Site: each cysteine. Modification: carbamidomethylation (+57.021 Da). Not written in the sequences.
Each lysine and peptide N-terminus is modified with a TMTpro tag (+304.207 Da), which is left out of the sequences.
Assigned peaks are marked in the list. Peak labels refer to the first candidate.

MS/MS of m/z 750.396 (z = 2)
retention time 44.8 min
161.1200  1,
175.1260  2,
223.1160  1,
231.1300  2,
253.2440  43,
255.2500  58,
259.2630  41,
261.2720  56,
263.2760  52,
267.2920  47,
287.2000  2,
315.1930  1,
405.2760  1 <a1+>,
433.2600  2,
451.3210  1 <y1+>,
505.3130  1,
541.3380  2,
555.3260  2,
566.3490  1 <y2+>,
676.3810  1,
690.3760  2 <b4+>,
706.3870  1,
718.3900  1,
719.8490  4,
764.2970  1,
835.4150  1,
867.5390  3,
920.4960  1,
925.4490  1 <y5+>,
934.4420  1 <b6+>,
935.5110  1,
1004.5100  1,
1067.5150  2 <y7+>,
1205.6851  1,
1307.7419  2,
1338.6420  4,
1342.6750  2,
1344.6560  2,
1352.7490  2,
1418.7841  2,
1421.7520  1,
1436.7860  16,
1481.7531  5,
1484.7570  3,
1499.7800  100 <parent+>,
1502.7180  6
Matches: {"QAADEDDK": "90%"}
Calculated monoisotopic mass: 1498.7760 Da; Intensity explained: 23%; Bonds covered: 5 of 7; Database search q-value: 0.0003; Neutral mass: 1498.777 Da

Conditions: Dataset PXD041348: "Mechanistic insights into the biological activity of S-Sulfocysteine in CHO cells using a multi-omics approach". The sample material stems from Cricetulus griseus. Experimental condition: run type: fraction series; strain: CHO-K1 GS; material: cells; extract: tryptic peptides, high pH reversed-phase fraction; fraction: fraction 1. Protein digestion was performed with trypsin. Instrument: timsTOF Pro.